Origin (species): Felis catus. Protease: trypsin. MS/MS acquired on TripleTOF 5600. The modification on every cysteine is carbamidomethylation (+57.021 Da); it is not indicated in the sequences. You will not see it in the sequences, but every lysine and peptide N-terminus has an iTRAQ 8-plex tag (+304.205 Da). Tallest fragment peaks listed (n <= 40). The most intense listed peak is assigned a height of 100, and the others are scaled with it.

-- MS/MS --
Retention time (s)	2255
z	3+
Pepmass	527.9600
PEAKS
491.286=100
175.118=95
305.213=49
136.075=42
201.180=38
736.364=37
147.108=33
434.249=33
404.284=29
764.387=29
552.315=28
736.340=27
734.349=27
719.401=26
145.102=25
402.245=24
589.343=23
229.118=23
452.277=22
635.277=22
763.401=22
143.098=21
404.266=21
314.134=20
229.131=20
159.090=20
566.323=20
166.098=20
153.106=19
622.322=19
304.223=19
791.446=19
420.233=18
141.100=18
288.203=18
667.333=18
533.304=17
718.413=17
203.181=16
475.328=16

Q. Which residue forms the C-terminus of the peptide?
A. Arginine [R].

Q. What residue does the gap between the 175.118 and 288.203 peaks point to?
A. Gap: 113.085 | Match: leucine or isoleucine (L/I) | Residue mass: 113.084

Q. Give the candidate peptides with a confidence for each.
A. WLNTPNTYLR
ID confidence: 99%

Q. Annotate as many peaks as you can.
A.
  175.118 y1
  288.203 y2
  552.315 y4
  763.401 y6
  491.286 b1
  718.413 b3
  136.075 Imm-Y
  159.090 Imm-W

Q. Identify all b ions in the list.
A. b1 and b3.

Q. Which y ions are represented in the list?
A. y1, y2, y4 and y6.

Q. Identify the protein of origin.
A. Class II aldolase/adducin N-terminal domain-containing protein (ADD2, A0ABI7XLT3), residues 436 to 445.